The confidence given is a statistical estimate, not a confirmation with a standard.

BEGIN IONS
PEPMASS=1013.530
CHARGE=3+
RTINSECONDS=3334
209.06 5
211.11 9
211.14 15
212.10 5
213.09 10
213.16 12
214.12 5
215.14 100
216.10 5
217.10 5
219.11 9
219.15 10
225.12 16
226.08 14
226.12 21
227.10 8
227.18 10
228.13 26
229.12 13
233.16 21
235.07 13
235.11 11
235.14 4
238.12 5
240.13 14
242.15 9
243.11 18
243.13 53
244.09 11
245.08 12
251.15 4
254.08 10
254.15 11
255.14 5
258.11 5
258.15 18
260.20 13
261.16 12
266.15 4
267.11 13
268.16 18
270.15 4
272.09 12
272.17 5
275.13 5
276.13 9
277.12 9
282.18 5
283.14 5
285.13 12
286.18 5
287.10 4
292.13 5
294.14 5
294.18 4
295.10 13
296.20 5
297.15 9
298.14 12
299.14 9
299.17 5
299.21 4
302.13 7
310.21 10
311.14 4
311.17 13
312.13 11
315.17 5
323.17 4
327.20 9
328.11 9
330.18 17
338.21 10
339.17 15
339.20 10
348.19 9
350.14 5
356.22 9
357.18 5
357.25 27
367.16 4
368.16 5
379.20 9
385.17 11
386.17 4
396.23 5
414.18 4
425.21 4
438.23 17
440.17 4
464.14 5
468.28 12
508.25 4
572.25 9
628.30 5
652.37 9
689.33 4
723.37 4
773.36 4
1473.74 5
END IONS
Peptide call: EILFSVDSSIN[Deamidated]QSIGGVILFHETLYQK, probability 0.40 / EILFSVDSSINQ[Deamidated]SIGGVILFHETLYQK, probability 0.15 / EILFSVDSSINQSIGGVILFHETLYQK with an M+1 precursor, probability 0.05 / another sequence or form, probability 0.40
Neutral mass: 3037.568 Da
Assignments for the first candidate:
| m/z | ion |
|---|---|
| 438.23 | y(3) |
| 652.37 | y(5) |
| 243.13 | b(2) |
| 356.22 | b(3) |
| 258.15 | y(2)-NH3 |
| 211.11 | y(3)-NH3++ |
| 225.12 | b(2)-H2O |
| 338.21 | b(3)-H2O |
| 215.14 | a(2) |
| 214.12 | internal GGV |
| 228.13 | internal IGG |
| 302.13 | internal SVD |
| 315.17 | internal SIGG |
| 327.20 | internal IGGV |
| 330.18 | internal LFS-H2O |
| 348.19 | internal LFS |
| 350.14 | internal HET-H2O |
| 357.18 | internal IN[Deamidated]Q |
| 368.16 | internal HET |
| 414.18 | internal FHE |

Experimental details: The sample originates from Homo sapiens. The sample: material: urinary exosomes. Peptides were generated by digestion with trypsin. Acquired with HCD fragmentation.